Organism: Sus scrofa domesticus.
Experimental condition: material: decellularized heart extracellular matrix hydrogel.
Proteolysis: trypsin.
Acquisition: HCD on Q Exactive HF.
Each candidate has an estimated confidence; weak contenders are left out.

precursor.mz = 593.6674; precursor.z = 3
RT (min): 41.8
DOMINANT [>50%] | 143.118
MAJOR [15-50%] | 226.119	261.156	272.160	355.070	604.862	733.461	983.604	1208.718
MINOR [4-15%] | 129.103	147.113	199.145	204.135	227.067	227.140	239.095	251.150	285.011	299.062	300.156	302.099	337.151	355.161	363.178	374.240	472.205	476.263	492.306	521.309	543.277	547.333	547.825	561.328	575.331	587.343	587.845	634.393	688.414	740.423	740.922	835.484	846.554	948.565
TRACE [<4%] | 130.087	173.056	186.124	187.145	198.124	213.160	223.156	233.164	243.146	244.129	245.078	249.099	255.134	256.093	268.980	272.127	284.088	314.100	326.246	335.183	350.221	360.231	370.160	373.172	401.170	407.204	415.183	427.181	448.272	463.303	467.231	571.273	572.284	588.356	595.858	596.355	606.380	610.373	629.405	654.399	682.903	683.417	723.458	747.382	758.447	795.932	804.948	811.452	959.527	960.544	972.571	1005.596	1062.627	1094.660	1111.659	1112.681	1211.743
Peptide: [+57.0215]-IEDGVPQHLVLFLGGK (probable)
Molecular formula: C82H131N21O23
Matched intensity: 74%
Cleavages seen: 15 of 15
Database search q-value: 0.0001
Order not fixed by the main ion series: none
Explained peaks:
y1-18	129.103
y1-17	130.087
a1	143.118
y1	147.113
int DG	173.056
y2-18	186.124
int PQ-28	198.124
y2	204.135
int LV	213.160
int HL-28	223.156
int PQ	226.119
int ED-18	227.067
y3-18	243.146
y3-17	244.129
int ED	245.078
int HL	251.150
y3	261.156
a2	272.160
int EDG-18	284.088
b2	300.156
int EDG	302.099
int LVL	326.246
int HLV	350.221
int VLF	360.231
int PQH	363.178
y4	374.240
int EDGV	401.170
b3	415.183
int HLVL	463.303
b4	472.205
int PQHL	476.263
y9^2	492.306
y5	521.309
a5	543.277
y10-17^2	547.825
b5	571.273
int PQHLV	575.331
y11^2	604.862
y6	634.393
y12^2	654.399
y13^2	682.903
int PQHLVL	688.414
y7	733.461
y14^2	740.423
y14^2 iso1	740.922
y15-18^2	795.932
y15^2	804.948
y8	846.554
y9	983.604
y10	1111.659
y11	1208.718